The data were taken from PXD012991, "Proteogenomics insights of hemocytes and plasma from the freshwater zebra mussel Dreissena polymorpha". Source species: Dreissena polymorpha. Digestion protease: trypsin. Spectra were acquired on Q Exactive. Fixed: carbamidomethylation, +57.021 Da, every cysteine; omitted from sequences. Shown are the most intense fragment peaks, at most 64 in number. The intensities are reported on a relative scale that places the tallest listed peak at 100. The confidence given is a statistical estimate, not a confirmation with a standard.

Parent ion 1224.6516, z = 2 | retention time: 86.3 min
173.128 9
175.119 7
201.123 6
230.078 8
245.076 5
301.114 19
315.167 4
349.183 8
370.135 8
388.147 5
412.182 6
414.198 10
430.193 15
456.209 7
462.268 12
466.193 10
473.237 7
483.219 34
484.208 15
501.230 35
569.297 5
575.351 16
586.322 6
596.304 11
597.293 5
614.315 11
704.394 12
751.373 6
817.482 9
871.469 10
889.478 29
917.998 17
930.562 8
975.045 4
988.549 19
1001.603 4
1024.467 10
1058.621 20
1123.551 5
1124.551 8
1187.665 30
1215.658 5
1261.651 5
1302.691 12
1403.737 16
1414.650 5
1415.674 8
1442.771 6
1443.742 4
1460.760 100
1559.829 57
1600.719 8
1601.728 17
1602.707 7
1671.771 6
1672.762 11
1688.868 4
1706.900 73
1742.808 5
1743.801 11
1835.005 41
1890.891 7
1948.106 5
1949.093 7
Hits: {"SINDAIKFVGTDEGALIEILSSR": "99%"}
Theoretical neutral mass: 2447.2908 Da
Precursor error: -0.9 ppm
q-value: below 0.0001
Observed mass: 2447.289 Da
Residues whose order the peaks leave open: S1-I2
Fragment annotation: a2 at 173.128, y1 at 175.119, b2 at 201.123, internal-ND at 230.078, internal-DE at 245.076, internal-NDA at 301.114, b3 at 315.167, y3 at 349.183, b4-18 at 412.182, internal-INDA at 414.198, b4 at 430.193, y4 at 462.268, a5 at 473.237, b5-18 at 483.219, b5-17 at 484.208, b5 at 501.230, y5 at 575.351, a6 at 586.322, b6-18 at 596.304, b6-17 at 597.293, b6 at 614.315, y6 at 704.394, y7 at 817.482, b8-18 at 871.469, b8 at 889.478, y17^2 at 917.998, y8 at 930.562, b9 at 988.549, y9 at 1001.603, y10 at 1058.621, y11 at 1187.665, precursor-18^2 at 1215.658, b12 at 1261.651, y12 at 1302.691, y13 at 1403.737, y14-17 at 1443.742, y14 at 1460.760, y15 at 1559.829, y16 at 1706.900, y17 at 1835.005